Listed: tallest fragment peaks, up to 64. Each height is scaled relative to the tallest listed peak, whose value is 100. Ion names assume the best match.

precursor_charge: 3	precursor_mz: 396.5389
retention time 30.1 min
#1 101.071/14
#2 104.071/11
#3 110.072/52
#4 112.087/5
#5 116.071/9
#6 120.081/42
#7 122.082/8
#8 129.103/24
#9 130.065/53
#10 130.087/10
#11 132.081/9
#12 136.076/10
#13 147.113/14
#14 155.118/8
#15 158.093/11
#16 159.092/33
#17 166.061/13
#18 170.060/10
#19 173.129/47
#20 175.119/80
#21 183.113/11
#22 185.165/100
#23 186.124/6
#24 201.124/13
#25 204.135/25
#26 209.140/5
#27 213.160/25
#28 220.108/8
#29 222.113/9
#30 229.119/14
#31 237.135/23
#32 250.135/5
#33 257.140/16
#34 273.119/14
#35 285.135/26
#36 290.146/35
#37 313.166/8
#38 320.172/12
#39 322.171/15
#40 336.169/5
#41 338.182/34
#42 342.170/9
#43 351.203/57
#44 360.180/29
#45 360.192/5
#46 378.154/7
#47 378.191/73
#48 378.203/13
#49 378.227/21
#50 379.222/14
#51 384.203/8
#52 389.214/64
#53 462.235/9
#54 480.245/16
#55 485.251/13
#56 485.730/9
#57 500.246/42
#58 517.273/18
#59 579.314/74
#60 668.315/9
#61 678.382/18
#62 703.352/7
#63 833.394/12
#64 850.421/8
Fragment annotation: Imm-Q (101.071); Imm-H (110.072); Imm-R-NH3 (112.087); Imm-F (120.081); y1-NH3 (158.093); Imm-W (159.092); a2 (173.129); y1 (175.119); b2-H2O (183.113); b2 (201.124); int(VH-CO) (209.140); int(VH) (237.135); y4-H2O 2+ (250.135); int(HF-CO) (257.140); y2-NH3 (273.119); int(HF) (285.135); y2 (290.146); b3-H2O (320.172); b5 2+ (336.169); b3 (338.182); int(VHF) (384.203); y3 (389.214); b4 (485.251); y7-NH3 2+ (485.730); y4-NH3 (500.246); y4 (517.273); y5 (703.352); y6-NH3 (833.394); y6 (850.421)
Proposed peptide: TVHFWQVDR
Assignment confidence: 0.99
Molecular formula: C55H78N16O14; Calculated mass: 1186.5883 Da; Precursor mass error: +5.5 ppm; Share of listed intensity explained: 47%; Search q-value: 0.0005; Order not shown by the fragments: T1-V2

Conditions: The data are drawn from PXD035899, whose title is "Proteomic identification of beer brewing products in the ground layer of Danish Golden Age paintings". The digestion used trypsin. For these measurements the instrument was Q Exactive HF and fragmentation was done by HCD.